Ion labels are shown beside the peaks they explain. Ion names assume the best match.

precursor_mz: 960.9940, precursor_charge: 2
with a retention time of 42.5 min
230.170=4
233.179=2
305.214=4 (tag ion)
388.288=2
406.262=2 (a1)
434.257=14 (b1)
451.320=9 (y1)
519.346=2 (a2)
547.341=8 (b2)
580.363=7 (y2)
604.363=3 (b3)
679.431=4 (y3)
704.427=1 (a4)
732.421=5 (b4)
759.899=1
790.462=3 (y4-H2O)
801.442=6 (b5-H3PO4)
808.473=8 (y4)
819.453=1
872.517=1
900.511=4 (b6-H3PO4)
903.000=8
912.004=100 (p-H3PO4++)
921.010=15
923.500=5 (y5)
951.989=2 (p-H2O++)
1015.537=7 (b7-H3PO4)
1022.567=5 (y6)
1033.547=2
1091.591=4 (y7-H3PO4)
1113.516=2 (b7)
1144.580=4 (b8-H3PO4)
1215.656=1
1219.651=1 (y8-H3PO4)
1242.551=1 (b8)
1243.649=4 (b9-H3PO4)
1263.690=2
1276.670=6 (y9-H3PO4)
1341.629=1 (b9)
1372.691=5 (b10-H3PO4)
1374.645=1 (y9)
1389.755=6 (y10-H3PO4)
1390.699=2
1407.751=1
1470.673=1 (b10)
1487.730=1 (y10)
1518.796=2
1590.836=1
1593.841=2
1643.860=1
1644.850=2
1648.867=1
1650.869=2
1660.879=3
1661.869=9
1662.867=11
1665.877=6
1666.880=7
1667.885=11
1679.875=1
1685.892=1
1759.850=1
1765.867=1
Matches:
1. (tmtpro)-EIGQS(ph)VDEVEK(tmtpro) (confidence 99%)
Mods: a TMTpro tag on the N-terminus, phosphorylation on S5 and a TMTpro tag on K11 | Monoisotopic mass: 1919.9738 Da | Precursor error: -0.2 ppm | Explained intensity: 69% | Organism: Homo sapiens | Order not fixed by the main ion series: none

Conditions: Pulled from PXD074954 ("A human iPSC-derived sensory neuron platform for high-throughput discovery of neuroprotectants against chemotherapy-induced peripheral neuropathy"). This one is from Homo sapiens. Sample details: run type: fraction series; extract: Fe-NTA phosphopeptide enrichment; fraction: 19. Proteolytic enzyme: trypsin. Setup: Orbitrap Ascend, HCD.